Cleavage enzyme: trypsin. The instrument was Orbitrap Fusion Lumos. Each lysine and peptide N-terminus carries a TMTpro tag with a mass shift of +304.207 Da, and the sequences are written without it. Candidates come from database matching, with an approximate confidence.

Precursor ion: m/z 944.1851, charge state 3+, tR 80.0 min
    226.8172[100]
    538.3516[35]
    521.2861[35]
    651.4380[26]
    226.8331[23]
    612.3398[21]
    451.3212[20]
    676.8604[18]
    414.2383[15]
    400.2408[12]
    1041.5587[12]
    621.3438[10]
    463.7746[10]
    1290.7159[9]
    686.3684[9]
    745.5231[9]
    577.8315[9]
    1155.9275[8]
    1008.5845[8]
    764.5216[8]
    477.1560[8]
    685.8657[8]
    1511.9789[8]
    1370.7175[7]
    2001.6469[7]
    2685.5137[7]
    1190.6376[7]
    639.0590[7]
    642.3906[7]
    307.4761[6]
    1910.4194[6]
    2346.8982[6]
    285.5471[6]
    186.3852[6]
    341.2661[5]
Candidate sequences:
#1 ISHGQVDLSELGPNADELLSK, 0.99
Mods: only the fixed ones
Chemical formula: C111[13C]14H206N28[15N]4O41
Monoisotopic mass: 2829.5369 Da
Error: -1.2 ppm
Intensity explained: 55%
Cleavages seen: 13 of 20
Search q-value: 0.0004
Measured neutral mass: 2829.533 Da
Peak assignments:
- b5++, 414.2383
- y1, 451.3212
- b6++, 463.7746
- b7++, 521.2861
- y2, 538.3516
- b8++, 577.8315
- b9-H2O++, 612.3398
- b9++, 621.3438
- b3, 642.3906
- y3, 651.4380
- b10-H2O++, 676.8604
- b10++, 685.8657
- b10++ M+1, 686.3684
- y4, 764.5216
- y6, 1008.5845
- b7, 1041.5587
- b20++, 1190.6376
- y9, 1290.7159
- b10, 1370.7175